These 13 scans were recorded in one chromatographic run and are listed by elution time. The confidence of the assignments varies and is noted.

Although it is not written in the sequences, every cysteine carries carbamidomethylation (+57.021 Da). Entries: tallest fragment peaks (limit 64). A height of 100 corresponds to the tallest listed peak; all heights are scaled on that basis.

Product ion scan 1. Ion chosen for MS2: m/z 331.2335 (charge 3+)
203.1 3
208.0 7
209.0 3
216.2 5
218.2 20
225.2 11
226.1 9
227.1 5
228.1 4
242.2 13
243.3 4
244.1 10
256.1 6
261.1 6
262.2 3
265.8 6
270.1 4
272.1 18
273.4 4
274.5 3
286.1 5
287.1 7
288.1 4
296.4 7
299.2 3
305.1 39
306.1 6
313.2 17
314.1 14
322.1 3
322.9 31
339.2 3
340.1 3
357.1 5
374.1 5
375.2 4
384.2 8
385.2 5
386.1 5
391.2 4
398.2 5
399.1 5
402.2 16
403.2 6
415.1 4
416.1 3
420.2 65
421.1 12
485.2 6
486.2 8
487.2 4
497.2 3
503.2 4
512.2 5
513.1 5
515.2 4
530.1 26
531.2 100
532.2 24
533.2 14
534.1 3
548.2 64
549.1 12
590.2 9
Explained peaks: none made
Best candidate: none found

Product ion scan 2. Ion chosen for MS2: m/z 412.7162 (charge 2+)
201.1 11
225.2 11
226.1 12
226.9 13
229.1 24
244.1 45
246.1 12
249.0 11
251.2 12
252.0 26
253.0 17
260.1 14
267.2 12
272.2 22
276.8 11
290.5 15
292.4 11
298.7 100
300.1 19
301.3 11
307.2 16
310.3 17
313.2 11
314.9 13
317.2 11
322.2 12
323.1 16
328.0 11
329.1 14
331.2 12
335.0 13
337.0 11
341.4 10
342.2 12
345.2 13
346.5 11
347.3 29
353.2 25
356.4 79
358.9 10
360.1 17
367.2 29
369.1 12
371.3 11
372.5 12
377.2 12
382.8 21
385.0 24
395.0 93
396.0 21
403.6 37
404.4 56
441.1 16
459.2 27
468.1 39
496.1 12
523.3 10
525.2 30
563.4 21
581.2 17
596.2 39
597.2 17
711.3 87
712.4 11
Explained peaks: 244.1 (y2 +PK), 345.2 (y3 +T), 459.2 (y4 +N), 596.2 (y5 +H), 298.7 (y5^2), 711.3 (y6 +D), 356.4 (y6^2), 229.1 (b2 +ID), 581.2 (b5 +HNT), 226.1 (y2-H2O), 201.1 (a2), 403.6 (prec-H2O^2), 597.2 (y5 iso1), 712.4 (y6 iso1)
Best candidate: IDHNTPK
Chance of being right: 80%

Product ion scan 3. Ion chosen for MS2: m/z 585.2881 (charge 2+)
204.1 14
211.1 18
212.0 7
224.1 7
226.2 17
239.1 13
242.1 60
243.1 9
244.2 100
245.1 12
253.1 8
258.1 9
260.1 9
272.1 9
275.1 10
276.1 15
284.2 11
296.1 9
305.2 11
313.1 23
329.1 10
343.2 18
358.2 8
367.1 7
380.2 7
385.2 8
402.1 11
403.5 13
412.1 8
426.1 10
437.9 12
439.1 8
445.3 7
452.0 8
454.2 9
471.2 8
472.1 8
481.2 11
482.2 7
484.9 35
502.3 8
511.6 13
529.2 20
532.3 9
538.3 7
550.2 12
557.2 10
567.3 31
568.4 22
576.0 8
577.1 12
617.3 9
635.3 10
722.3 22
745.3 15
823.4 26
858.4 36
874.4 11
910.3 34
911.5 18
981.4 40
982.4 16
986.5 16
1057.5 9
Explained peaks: 244.2 (y2 +PK), 343.2 (y3 +V), 472.1 (y4 +E), 635.3 (y5 +Y), 722.3 (y6 +S), 823.4 (y7 +T), 412.1 (y7^2), 910.3 (y8 +S), 981.4 (y9 +A), 260.1 (b3 +STA), 226.2 (y2-H2O), 454.2 (y4-H2O), 617.3 (y5-H2O), 242.1 (b3-H2O), 329.1 (b4-H2O), 911.5 (y8 iso1), 982.4 (y9 iso1)
Best candidate: STASTSYEVPK
Chance of being right: 99%
Molecular formula: C50H80N12O20 | Protein: Penicillin-binding protein 1A/1B (ponA, P39793) | Protein positions: 781-791

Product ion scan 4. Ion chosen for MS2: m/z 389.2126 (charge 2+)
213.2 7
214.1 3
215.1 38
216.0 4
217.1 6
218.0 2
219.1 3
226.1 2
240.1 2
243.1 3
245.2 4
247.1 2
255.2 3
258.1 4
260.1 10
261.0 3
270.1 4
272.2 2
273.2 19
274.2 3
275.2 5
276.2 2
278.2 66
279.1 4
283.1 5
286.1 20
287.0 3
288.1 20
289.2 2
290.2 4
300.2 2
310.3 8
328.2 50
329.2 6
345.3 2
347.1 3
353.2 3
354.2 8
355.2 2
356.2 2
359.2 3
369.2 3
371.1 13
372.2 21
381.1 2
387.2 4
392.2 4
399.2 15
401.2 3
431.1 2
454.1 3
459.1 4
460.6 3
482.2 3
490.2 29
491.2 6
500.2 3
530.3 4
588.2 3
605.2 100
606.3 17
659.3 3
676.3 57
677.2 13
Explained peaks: 278.2 (y2 +MK), 490.2 (y4 +VL), 605.2 (y5 +D), 676.3 (y6 +A), 288.1 (b3 +TAD), 387.2 (b4 +V), 500.2 (b5 +L), 270.1 (b3-H2O), 369.2 (b4-H2O), 482.2 (b5-H2O), 260.1 (a3 or y2-H2O), 491.2 (y4 iso1), 606.3 (y5 iso1), 677.2 (y6 iso1)
Best candidate: TADVLMK
Chance of being right: 80%

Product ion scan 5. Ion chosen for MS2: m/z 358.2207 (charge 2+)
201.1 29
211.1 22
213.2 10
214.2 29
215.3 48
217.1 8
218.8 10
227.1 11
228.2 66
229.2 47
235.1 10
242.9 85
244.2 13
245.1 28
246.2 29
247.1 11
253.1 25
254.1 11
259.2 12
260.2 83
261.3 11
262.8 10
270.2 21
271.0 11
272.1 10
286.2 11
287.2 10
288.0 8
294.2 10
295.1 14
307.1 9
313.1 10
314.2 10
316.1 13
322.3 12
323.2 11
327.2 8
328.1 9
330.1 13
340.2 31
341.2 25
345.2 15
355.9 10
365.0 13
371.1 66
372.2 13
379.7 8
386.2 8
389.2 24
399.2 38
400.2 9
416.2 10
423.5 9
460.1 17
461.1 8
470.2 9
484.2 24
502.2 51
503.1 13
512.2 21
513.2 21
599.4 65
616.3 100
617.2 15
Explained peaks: none made
Best candidate: unassigned

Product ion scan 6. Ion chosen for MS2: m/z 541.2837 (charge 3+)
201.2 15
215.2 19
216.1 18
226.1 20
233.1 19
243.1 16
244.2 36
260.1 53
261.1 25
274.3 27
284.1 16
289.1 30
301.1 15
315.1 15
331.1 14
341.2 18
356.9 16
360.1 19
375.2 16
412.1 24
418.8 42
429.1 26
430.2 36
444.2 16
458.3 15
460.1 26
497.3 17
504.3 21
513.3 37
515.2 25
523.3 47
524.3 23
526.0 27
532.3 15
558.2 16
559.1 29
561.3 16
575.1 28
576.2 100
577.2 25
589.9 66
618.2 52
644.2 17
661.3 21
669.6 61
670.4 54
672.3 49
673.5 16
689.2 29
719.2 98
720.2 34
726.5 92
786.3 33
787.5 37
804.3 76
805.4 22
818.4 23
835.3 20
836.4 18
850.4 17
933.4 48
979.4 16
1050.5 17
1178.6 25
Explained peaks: 260.1 (y2 +IK), 850.4 (y7), 979.4 (y8 +E), 1050.5 (y9 +A), 526.0 (y9^2), 561.3 (y10^2 +A), 1178.6 (y11 +G), 589.9 (y11^2), 669.6 (y12^2 +C), 726.5 (y13^2 +L), 284.1 (b3 +AVL), 444.2 (b4 +C), 558.2 (b11^2), 243.1 (y2-NH3)
Best candidate: AVLCGAAEADRTFIK
Chance of being right: 98%
Molecular formula: C70H116N20O22S | Protein: Polyketide synthase PksM (pksM, P40872) | Protein positions: 1339-1353

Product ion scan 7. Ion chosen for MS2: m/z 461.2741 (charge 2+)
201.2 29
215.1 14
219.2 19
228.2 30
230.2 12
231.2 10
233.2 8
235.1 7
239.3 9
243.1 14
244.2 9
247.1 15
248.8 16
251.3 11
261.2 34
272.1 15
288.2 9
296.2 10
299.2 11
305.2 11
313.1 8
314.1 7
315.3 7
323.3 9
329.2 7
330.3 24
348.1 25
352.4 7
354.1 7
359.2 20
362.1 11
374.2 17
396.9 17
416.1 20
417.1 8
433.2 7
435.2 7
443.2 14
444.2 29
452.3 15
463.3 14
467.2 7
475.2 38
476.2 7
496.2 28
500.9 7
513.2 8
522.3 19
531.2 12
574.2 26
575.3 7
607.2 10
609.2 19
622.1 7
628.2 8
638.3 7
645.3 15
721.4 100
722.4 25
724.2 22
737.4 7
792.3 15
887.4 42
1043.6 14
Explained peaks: 261.2 (y2 +NK), 374.2 (y3 +L), 475.2 (y4 +T), 574.2 (y5 +V), 721.4 (y6 +F), 201.2 (b2 +SI), 348.1 (b3 +F), 243.1 (y2-H2O), 352.4 (y6-H2O^2), 452.3 (prec-H2O^2), 476.2 (y4 iso1), 575.3 (y5 iso1), 722.4 (y6 iso1)
Best candidate: SIFVTLNK
Chance of being right: 90%
Molecular formula: C43H72N10O12 | Protein: Uncharacterized protein YobJ (yobJ, O34774) | Protein positions: 138-145

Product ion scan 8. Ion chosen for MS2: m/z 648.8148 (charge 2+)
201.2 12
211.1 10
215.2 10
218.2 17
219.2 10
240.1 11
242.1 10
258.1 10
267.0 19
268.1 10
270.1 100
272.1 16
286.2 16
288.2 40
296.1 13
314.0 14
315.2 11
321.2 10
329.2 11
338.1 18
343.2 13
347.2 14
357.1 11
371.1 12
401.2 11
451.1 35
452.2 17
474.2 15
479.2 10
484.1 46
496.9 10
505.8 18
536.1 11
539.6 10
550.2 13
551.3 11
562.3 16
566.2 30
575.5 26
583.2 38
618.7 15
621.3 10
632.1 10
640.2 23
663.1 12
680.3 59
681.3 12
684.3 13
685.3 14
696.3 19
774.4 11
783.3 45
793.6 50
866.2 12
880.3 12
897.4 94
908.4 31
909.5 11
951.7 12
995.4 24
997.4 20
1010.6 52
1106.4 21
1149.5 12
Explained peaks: none made
Best candidate: none found

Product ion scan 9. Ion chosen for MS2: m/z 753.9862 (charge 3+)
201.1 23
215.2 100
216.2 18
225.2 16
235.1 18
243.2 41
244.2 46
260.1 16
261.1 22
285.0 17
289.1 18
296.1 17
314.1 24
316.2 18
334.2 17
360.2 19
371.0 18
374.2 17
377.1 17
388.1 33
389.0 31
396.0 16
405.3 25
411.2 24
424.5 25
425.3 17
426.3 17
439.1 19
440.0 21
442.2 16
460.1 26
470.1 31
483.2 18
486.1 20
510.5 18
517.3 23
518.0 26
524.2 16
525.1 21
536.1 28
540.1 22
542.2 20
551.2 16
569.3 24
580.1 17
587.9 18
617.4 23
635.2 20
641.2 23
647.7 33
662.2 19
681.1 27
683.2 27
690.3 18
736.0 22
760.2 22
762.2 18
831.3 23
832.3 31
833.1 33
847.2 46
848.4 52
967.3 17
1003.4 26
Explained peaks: none made
Best candidate: no reliable match

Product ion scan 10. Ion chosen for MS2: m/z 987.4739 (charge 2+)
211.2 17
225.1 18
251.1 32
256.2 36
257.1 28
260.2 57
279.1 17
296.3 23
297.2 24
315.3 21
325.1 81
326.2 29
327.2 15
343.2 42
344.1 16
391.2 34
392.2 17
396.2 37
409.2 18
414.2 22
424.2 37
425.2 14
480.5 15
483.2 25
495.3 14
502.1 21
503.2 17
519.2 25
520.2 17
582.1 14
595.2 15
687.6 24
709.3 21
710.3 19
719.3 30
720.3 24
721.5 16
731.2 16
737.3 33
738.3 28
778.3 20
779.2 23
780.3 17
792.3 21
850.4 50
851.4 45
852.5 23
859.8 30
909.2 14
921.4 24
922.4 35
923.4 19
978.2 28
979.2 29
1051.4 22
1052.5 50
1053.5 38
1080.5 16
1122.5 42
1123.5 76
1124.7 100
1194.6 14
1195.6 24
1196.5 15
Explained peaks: none made
Best candidate: unidentified

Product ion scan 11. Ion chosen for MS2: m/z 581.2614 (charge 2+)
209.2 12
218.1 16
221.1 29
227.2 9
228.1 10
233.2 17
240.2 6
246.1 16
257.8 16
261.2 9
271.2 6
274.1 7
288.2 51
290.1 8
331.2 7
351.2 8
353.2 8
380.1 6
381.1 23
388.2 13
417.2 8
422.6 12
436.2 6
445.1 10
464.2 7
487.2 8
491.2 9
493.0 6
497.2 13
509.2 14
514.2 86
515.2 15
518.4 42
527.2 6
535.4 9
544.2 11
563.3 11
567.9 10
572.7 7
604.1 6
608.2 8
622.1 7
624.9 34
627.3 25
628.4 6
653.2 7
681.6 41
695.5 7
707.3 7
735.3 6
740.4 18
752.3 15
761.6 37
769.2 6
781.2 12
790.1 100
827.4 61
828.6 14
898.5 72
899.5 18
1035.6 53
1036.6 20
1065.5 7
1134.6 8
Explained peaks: none made
Best candidate: none found

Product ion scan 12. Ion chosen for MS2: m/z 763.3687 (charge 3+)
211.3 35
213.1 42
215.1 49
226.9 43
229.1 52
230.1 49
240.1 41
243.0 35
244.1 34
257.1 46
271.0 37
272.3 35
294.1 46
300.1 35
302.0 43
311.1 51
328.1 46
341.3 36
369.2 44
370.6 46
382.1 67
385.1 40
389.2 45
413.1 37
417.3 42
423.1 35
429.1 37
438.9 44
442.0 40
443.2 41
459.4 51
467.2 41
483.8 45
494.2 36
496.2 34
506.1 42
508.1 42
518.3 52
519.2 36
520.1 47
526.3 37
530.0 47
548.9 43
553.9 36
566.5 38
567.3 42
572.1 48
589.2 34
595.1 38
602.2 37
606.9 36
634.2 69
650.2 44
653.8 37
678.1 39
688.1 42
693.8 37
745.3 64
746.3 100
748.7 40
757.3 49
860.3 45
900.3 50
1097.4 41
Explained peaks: none made
Best candidate: no peptide assigned

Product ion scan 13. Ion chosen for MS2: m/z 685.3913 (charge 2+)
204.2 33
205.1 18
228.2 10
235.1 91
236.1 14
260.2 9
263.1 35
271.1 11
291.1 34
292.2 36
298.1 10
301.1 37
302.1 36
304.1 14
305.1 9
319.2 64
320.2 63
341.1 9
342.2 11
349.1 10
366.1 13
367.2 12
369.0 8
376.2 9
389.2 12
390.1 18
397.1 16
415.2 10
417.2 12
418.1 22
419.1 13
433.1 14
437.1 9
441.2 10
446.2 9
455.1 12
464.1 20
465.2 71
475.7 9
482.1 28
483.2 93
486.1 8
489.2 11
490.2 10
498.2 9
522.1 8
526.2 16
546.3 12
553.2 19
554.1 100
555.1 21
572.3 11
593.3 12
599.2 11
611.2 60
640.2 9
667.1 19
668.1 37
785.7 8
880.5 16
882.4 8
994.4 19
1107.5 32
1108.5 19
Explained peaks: 260.2 (y2 +LK), 446.2 (y4 +SV), 593.3 (y5 +F), 880.5 (y8 +SSI), 1107.5 (y10 +LN), 554.1 (y10^2), 263.1 (b2 +YV), 376.2 (b3 +L), 341.1 (y3-H2O), 342.2 (y3-NH3), 235.1 (a2), 994.4 (y9 or b9-NH3), 1108.5 (y10 iso1)
Best candidate: YVLNSSIFSVLK
Chance of being right: 65%

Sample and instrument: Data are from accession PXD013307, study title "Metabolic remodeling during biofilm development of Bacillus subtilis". Source organism: Bacillus subtilis subsp. subtilis NCIB 3610 = ATCC 6051 = DSM 10. Time-resolved study of metabolic remodeling during pellicle biofilm development in Bacillus subtilis, combining metabolomics, transcriptomics and proteomics. Biofilm cells were sampled at time points from 8 to 32 hours of growth; these runs are proteomic analyses of late biofilm time points. Cell pellets lysed in 6 M guanidine HCl with heating, methanol precipitation, reduction/alkylation (TCEP/CAA) in urea, overnight trypsin digestion, Strata-X desalting; peptides analysed by nanoLC-MS/MS on Orbitrap instruments. Sample conditions: strain: NCIB 3610; material: pellicle biofilm cells; time: 32 h. Digestion protease: trypsin. Dissociation method: HCD. Fragment masses are of low resolution, good to about 0.5 m/z.